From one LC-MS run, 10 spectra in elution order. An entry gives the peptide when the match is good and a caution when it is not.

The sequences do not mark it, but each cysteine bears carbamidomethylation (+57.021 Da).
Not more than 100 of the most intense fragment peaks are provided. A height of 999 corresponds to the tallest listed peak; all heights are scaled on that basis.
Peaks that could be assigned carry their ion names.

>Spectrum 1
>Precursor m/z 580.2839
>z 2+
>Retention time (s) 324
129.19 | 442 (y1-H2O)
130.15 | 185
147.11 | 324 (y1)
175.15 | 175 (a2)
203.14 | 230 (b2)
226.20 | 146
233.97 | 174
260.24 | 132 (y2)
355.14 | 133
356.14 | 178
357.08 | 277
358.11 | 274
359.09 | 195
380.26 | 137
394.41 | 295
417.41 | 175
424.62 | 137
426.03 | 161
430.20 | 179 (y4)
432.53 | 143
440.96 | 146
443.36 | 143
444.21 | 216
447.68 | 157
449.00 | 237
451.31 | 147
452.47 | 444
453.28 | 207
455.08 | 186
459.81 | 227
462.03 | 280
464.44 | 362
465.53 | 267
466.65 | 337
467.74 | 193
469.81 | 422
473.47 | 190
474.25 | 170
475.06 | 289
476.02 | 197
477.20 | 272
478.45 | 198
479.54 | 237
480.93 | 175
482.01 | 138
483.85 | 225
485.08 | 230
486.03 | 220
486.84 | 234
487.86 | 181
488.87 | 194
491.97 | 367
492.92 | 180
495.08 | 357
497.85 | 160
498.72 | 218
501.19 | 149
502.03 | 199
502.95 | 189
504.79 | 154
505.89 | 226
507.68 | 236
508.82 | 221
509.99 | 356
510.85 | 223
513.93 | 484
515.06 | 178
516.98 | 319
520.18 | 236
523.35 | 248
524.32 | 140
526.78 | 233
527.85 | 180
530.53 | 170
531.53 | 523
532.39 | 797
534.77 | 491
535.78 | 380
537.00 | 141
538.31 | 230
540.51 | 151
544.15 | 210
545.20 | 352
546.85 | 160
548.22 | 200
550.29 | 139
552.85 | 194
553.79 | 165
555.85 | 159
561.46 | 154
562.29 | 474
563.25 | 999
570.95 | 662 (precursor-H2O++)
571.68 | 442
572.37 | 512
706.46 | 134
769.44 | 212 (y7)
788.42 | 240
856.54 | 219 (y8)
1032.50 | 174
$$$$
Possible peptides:
  SDTSSN[+0.9840]HAVLK | fairly confident, 95%
Error: +1.3 ppm; From protein: Complement C1q tumor necrosis factor-related protein 3 (C1QTNF3, Q9BXJ4); Order not shown by the fragments: S1-D2, S5-H7, A8-V9

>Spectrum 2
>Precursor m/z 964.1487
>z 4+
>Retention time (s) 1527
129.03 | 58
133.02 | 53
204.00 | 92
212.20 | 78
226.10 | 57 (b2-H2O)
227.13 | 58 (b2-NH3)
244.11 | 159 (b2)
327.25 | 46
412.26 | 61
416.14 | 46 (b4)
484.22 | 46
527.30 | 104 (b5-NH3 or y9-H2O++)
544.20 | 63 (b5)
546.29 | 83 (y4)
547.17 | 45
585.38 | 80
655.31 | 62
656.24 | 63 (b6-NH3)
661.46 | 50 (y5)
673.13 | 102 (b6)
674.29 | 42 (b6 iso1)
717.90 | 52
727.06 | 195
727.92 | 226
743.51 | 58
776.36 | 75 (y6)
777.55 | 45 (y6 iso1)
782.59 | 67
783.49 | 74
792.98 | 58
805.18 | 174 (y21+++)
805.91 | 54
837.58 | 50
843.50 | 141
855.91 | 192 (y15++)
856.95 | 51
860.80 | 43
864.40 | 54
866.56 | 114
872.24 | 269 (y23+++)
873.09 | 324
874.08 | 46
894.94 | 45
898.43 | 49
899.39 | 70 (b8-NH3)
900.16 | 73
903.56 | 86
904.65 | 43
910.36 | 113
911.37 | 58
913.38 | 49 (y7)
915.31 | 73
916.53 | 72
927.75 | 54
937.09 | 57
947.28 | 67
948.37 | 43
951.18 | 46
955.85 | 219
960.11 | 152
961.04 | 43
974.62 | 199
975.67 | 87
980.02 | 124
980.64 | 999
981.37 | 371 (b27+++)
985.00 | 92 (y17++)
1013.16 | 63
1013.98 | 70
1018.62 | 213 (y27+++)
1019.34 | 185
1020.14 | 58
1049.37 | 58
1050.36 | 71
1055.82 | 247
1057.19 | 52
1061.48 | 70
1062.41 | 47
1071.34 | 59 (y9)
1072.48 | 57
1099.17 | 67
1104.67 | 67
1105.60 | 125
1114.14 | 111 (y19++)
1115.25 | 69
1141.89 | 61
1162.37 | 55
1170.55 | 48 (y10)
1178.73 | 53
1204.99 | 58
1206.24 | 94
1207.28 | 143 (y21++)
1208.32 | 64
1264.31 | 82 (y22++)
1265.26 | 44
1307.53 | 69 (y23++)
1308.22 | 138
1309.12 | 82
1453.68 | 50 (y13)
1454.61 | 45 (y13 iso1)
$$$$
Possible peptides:
  DQGN[+0.9840]QEQDPNISNGEEEEEKEPGEVGTHN[+0.9840]DNQER | tentative, 55%
  DQGNQ[+0.9840]EQDPNISNGEEEEEKEPGEVGTHN[+0.9840]DNQER | doubtful, 15%
  DQGN[+0.9840]QEQDPNISNGEEEEEKEPGEVGTHNDNQ[+0.9840]ER | doubtful, 10%
  DQGN[+0.9840]QEQDPNISNGEEEEEKEPGEVGTHNDN[+0.9840]QER | doubtful, 10%
  another sequence or form | doubtful, 10%
The doubt is over which residue is modified.
From protein: SPARC-like protein 1 (SPARCL1, Q14515)

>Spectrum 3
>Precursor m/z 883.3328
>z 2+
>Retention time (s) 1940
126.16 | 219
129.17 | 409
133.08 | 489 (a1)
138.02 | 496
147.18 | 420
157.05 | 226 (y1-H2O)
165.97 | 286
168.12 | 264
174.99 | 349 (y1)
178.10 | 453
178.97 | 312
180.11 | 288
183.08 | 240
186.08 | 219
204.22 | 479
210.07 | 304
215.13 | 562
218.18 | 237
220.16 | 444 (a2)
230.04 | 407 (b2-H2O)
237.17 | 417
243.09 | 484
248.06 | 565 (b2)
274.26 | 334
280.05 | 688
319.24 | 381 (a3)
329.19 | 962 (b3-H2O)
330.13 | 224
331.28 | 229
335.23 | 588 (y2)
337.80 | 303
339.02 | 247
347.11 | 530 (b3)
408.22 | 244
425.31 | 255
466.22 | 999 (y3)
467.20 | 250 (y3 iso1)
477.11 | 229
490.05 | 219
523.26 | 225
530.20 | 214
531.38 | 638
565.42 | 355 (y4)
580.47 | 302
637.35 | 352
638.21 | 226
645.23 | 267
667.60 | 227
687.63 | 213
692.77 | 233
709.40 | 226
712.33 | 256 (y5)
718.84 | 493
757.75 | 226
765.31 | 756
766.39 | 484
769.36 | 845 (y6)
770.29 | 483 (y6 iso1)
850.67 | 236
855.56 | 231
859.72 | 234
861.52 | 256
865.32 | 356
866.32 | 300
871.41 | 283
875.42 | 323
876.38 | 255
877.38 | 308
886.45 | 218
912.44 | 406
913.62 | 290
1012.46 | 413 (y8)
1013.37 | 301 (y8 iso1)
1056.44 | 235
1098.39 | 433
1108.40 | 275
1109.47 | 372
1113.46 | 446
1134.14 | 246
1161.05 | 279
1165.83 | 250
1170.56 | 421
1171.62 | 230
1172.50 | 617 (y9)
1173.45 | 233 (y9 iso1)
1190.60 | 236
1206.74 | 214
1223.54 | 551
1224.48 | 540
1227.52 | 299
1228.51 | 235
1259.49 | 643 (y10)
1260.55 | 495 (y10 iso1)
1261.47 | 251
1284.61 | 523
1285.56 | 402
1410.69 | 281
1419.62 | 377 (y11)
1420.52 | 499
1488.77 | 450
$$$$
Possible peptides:
  CSVCSCQN[+0.9840]GFVMCR | leaning, 70%
  CSVCSCQ[+0.9840]NGFVMCR | doubtful, 30%
The doubt is over which residue is modified.
From protein: Protein kinase C-binding protein NELL2 (NELL2, Q99435)

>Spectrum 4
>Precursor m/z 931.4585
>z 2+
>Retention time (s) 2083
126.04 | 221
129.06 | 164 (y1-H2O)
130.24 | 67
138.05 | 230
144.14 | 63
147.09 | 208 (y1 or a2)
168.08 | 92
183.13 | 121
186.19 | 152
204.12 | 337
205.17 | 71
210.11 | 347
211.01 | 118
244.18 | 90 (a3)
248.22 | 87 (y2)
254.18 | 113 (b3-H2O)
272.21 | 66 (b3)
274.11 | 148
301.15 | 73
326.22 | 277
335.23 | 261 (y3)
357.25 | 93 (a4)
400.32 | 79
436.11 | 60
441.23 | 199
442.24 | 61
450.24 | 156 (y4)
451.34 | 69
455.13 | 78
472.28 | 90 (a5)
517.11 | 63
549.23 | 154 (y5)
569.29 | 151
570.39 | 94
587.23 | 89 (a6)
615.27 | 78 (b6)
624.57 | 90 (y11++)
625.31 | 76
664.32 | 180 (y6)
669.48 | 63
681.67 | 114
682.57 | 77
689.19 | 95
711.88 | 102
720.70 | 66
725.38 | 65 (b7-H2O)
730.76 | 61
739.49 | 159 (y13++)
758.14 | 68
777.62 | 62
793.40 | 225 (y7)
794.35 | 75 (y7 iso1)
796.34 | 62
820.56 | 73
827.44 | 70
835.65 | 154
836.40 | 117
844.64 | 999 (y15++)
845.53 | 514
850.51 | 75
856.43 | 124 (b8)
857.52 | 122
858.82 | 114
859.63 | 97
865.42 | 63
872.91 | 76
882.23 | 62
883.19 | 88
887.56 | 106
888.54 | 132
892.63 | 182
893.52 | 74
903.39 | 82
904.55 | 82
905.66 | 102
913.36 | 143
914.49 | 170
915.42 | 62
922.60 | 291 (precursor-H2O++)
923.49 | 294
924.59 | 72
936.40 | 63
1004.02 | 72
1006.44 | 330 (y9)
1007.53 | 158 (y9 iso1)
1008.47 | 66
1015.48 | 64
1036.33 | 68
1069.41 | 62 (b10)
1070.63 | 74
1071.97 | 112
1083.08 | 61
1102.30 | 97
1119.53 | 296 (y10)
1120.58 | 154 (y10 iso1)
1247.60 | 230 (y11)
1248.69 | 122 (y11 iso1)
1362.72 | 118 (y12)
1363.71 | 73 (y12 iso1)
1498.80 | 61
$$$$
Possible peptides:
  SSPLDN[+0.9840]KLNVEDVDSTK | confident, 98%
Error: +3.9 ppm; From protein: Secretogranin-3 (SCG3, Q8WXD2); Order not shown by the fragments: N9-V10, T16-K17

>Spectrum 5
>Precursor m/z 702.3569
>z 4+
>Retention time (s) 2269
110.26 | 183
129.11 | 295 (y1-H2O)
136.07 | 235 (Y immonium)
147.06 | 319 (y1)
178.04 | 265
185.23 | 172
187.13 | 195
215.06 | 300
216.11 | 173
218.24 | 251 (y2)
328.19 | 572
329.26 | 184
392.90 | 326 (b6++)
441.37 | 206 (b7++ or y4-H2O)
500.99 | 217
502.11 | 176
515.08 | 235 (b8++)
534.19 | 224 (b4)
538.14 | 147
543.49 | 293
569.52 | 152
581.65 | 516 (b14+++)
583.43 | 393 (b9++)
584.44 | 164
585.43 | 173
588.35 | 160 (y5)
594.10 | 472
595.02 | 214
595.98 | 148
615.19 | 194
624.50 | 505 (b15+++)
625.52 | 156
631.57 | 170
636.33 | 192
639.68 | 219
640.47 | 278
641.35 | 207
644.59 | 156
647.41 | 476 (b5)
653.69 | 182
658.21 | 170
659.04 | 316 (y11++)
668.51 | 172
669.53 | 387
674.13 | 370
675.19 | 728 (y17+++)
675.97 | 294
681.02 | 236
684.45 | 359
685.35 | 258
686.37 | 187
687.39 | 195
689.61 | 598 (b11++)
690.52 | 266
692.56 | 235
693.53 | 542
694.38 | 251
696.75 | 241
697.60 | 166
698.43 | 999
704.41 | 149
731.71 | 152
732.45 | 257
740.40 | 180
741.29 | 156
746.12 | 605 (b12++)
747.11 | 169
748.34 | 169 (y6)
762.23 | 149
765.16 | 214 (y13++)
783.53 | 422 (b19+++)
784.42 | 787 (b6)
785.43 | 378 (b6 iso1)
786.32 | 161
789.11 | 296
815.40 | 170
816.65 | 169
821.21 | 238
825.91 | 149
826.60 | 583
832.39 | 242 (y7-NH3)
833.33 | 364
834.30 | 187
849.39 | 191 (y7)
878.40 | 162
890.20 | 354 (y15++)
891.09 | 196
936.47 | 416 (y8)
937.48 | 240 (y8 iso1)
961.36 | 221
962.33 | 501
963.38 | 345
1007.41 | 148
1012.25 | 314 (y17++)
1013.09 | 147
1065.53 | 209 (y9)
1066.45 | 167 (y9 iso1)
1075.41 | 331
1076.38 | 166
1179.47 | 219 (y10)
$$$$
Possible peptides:
  DRVYIHPFHLVIHNESTCEQLAK | confident, 99%
Error: -1.3 ppm; From protein: Angiotensinogen (AGT, P01019); Order not shown by the fragments: D1-Y4, P7-F8, Q20-L21

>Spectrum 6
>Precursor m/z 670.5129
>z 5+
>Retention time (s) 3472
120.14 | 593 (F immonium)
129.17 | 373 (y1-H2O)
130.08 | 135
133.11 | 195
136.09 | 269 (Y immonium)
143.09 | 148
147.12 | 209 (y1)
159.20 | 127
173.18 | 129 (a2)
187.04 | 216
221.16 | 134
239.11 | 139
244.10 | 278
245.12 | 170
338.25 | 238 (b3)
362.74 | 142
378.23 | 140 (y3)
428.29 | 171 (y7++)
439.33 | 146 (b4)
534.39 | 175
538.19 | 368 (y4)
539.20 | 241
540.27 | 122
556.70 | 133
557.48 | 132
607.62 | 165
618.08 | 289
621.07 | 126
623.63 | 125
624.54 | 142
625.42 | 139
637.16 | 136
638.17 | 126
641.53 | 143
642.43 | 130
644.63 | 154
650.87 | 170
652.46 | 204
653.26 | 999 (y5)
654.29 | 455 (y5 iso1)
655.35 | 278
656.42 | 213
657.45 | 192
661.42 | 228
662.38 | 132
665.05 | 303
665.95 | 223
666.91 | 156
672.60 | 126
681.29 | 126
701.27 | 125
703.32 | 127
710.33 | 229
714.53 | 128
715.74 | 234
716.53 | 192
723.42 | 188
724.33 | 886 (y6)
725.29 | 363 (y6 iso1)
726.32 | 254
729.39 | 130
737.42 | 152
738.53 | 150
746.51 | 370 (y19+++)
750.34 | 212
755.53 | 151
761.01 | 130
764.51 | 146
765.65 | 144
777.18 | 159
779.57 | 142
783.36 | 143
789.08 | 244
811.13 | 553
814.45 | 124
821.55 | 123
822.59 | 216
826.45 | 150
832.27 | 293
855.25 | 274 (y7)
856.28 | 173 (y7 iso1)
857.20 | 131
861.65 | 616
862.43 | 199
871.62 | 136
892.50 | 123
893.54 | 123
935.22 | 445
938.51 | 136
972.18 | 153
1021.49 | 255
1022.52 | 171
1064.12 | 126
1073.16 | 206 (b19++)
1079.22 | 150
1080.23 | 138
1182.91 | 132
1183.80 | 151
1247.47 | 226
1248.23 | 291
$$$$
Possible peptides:
  SLHTLFGDKLCTVATLR[+0.9840]ETYGEMADCCAK | tentative, 55%
  another sequence or form | tentative, 45%

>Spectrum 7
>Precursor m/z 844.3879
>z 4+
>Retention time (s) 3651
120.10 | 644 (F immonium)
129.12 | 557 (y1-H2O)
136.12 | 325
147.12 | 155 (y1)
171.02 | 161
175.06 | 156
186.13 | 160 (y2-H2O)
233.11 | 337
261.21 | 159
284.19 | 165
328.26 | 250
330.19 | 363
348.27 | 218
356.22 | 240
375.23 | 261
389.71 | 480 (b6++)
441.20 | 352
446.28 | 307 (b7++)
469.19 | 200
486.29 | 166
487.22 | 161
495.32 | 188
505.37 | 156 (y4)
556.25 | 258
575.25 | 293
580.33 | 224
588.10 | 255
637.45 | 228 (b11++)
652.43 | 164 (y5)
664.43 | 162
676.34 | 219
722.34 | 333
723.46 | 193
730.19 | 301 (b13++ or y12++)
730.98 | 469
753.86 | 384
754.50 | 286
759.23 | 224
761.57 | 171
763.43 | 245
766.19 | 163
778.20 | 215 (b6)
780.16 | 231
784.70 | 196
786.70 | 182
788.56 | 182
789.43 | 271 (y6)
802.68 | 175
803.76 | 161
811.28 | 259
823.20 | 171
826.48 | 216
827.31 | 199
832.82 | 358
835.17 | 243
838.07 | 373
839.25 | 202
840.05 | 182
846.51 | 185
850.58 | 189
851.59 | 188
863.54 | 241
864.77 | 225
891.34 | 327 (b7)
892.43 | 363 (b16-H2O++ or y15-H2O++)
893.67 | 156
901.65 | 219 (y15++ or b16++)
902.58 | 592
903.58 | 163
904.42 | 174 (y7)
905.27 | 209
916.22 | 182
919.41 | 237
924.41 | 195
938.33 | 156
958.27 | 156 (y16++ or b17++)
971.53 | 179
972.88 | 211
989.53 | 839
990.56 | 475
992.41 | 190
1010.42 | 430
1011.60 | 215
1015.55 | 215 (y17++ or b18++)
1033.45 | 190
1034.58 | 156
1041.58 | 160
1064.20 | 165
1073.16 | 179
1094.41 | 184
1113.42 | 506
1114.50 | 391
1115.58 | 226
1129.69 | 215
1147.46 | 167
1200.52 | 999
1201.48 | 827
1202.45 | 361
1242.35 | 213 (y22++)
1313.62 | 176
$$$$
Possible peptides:
  DHNCHNLPEGVADLTQIDVNVQDHFWDGK picked at isotope +1 | leaning, 65%
  DHNCHNLPEGVADLTQIDVNVQ[+0.9840]DHFWDGK | doubtful, 20%
  another sequence or form | doubtful, 15%
Either deamidation, or the instrument picked a heavier isotope.
From protein: Scrapie-responsive protein 1 (SCRG1, O75711)

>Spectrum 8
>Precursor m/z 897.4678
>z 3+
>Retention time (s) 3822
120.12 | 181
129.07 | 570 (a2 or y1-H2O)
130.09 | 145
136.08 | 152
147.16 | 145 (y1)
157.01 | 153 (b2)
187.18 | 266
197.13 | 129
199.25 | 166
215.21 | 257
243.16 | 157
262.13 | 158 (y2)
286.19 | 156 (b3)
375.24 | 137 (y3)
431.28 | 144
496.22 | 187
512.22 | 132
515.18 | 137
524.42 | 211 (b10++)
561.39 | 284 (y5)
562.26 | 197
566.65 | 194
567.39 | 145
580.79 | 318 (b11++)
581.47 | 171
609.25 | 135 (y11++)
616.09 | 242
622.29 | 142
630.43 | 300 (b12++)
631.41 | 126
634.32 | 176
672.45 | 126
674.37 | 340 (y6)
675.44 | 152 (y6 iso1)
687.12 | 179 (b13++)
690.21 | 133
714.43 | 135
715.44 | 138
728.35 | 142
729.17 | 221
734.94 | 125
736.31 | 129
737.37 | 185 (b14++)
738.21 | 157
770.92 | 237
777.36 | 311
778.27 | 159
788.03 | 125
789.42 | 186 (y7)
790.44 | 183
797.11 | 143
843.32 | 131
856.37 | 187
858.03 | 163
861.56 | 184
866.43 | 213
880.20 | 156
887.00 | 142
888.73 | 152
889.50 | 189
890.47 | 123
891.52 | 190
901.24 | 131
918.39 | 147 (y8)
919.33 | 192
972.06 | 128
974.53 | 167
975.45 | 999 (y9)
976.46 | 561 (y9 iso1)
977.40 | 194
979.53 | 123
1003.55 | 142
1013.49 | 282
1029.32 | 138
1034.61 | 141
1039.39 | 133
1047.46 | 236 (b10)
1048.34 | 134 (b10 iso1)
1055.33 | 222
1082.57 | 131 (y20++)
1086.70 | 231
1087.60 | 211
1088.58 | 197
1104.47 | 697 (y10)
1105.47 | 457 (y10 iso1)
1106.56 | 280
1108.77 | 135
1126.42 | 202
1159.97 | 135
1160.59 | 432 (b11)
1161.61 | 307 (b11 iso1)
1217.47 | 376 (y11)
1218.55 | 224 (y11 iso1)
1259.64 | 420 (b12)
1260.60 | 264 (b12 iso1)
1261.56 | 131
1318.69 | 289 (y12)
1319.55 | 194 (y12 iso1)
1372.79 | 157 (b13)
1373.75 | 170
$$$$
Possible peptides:
  GVQ[+0.9840]IQAHPSQLVLTLEGEDLGELDK | fairly confident, 95%
Error: +0.2 ppm; From protein: Calsyntenin-1 (CLSTN1, O94985); Order not shown by the fragments: G1-V2, I4-Q5, A6-Q10, G21-E22

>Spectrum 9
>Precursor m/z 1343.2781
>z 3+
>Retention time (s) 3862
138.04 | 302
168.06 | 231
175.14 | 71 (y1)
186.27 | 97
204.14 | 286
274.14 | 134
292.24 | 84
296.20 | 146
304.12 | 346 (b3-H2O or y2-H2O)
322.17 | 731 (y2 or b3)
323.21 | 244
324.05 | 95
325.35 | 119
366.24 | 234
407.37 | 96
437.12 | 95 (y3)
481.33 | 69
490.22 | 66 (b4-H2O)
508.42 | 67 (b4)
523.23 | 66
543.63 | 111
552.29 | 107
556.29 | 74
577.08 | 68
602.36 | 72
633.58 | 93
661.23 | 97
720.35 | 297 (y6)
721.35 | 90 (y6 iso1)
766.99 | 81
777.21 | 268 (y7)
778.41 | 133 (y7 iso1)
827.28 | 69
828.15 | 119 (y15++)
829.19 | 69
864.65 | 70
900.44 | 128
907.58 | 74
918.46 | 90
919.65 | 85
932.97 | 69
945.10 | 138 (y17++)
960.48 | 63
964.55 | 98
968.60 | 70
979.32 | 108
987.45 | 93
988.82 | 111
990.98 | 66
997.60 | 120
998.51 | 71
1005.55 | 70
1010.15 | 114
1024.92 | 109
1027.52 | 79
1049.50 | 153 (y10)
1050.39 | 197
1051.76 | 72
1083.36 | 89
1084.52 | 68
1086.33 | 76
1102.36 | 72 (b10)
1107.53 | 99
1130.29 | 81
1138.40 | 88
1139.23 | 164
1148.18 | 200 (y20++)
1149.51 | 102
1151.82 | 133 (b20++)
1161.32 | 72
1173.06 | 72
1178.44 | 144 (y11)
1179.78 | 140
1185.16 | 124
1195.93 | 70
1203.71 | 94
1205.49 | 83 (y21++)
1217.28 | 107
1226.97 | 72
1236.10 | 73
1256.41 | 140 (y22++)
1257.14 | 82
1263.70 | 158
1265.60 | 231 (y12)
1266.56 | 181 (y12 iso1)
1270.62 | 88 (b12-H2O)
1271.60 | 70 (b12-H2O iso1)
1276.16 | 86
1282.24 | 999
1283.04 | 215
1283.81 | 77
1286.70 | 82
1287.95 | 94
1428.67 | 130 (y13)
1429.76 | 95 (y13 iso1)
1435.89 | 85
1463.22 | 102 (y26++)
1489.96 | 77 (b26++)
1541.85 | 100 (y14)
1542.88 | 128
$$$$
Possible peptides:
  SPHWGSTYSVSVVETDYDQYALLYSQ[+0.9840]GSKGPGEDFR picked at isotope +1 | leaning, 70%
  SPHWGSTYSVSVVETDYDQ[+0.9840]YALLYSQ[+0.9840]GSKGPGEDFR | doubtful, 10%
  another sequence or form | doubtful, 20%
Either deamidation, or the instrument picked a heavier isotope.

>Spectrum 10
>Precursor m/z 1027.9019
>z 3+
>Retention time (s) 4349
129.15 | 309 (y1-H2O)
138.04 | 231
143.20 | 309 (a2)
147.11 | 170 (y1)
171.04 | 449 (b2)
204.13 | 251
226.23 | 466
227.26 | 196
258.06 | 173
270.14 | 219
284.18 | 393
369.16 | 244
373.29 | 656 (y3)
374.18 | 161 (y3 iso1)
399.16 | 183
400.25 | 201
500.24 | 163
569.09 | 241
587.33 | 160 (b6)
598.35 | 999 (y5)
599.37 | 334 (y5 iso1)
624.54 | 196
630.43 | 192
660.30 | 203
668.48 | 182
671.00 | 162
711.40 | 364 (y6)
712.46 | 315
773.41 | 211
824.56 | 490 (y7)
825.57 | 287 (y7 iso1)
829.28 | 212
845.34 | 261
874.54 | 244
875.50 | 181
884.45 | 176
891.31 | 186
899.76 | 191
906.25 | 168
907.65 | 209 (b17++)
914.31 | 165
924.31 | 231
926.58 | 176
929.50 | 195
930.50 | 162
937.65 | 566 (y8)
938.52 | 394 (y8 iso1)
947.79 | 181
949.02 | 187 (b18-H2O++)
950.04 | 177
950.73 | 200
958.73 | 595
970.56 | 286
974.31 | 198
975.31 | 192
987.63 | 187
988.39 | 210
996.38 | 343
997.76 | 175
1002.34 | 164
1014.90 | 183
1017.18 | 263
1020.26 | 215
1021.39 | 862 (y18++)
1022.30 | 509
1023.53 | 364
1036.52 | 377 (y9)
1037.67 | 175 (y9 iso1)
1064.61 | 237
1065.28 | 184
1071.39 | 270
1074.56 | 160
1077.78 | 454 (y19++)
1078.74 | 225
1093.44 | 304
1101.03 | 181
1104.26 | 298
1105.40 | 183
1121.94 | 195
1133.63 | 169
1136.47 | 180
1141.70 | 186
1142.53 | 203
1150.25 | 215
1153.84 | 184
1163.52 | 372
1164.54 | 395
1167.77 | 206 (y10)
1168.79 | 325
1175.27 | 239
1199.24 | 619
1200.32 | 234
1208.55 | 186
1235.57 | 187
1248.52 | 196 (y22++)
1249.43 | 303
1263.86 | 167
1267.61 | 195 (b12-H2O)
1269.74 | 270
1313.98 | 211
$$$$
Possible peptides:
  VAEGTQ[+0.9840]VLELPFKGDDITMVLILPKPEK | tentative, 55%
  VAEGTQVLELPFKGDDITMVLILPKPEK picked at isotope +1 | doubtful, 10%
  another sequence or form | doubtful, 35%
Either deamidation, or the instrument picked a heavier isotope.

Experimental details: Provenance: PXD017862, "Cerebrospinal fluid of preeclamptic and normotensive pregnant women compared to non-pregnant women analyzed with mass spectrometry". Sample from Homo sapiens. The sample: material: cerebrospinal fluid; clinical group: non-pregnant. Proteins were proteolysed with trypsin. Measured on Orbitrap Fusion Lumos (HCD). Fragment tolerance: 0.5 m/z.